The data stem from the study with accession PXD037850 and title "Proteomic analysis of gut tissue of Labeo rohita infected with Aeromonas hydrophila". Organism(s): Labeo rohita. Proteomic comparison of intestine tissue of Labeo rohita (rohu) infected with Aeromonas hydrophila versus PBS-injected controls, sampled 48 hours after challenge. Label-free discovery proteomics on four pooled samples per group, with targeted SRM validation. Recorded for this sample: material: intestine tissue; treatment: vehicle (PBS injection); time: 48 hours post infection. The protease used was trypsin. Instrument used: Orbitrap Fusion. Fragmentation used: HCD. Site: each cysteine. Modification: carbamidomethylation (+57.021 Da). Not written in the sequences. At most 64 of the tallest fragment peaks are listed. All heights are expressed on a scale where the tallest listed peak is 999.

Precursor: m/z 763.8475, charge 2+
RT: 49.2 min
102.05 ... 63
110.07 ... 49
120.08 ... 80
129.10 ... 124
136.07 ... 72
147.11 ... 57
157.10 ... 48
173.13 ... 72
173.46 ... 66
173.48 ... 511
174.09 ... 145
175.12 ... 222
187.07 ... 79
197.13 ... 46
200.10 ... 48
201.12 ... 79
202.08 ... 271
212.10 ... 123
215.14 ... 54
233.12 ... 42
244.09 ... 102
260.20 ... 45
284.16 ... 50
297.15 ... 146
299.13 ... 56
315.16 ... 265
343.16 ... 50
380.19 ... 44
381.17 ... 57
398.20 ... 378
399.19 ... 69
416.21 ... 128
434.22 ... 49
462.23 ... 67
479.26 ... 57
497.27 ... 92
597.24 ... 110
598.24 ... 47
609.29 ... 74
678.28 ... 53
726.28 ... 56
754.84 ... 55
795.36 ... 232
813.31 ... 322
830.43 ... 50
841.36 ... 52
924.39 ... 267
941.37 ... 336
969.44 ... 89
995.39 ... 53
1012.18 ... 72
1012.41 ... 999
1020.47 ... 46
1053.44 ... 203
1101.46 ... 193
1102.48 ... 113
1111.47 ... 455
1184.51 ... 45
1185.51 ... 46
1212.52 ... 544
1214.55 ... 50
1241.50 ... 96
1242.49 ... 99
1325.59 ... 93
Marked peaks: y1 +R (175.12), y4 +CFD (597.24), y5 +E (726.28), y6 +S (813.31), y7 +Q (941.37), y8 +A (1012.41), y9 +V (1111.47), y10 +T (1212.52), b2 +NS (202.08), b3 +L (315.16), b4 +T (416.21), b3-H2O (297.15), b4-H2O (398.20), b5-H2O (497.27), a2 (174.09), precursor-H2O++ (754.84), int SL-CO (173.13), int LT-H2O (197.13), int AQ (200.10), int SL (201.12), int LT (215.14), immonium E (102.05), immonium F (120.08)
Sequence: NSLTVAQSECFDR
Posterior probability: 99%
Mods: only the fixed ones | Theoretical neutral mass: 1525.6831 Da | Precursor mass error: -1.7 ppm | Share of listed intensity explained: 57% | Bond coverage: 9 of 12 | Precursor neutral mass: 1525.680 Da